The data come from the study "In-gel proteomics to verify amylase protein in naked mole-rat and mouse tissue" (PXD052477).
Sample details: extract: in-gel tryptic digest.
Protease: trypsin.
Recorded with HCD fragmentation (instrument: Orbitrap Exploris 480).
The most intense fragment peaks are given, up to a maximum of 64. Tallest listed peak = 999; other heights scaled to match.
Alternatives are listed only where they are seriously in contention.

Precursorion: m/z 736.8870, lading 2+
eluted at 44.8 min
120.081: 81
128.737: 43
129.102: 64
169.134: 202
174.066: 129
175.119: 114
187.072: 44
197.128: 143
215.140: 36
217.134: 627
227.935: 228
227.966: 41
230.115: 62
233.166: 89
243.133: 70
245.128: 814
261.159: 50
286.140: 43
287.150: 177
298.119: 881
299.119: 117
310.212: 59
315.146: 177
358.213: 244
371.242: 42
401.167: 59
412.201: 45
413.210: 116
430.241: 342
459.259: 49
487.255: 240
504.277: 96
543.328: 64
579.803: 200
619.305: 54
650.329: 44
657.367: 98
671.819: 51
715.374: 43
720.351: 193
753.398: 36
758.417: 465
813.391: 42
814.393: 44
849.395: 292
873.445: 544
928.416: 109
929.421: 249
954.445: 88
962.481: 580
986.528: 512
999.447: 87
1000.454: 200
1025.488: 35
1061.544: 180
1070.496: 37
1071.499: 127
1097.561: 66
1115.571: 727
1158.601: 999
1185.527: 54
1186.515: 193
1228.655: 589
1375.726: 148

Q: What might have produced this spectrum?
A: PFIELDTNLPASR (confidence 90%)

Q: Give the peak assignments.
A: 245.128 (b2); 1115.571 (y10); 217.134 (a2); 1228.655 (y11); 873.445 (y8); 986.528 (y9); 758.417 (y7); 430.241 (y4); 358.213 (b3); 487.255 (b4); 1375.726 (y12); 175.119 (y1); 657.367 (y6); 233.166 (int FI-CO); 120.081 (immonium F); 243.133 (int IE); 1097.561 (y10-H2O); 543.328 (y5); 261.159 (int FI); 459.259 (a4); 715.374 (b6); 215.140 (int IE-CO)

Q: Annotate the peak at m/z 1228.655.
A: The ion y11 accounts for m/z 1228.655: the last 11 residues (IELDTNLPASR), charge 1+.

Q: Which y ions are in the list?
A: y1, y4, y5, y6, y7, y8, y9, y10, y11 and y12.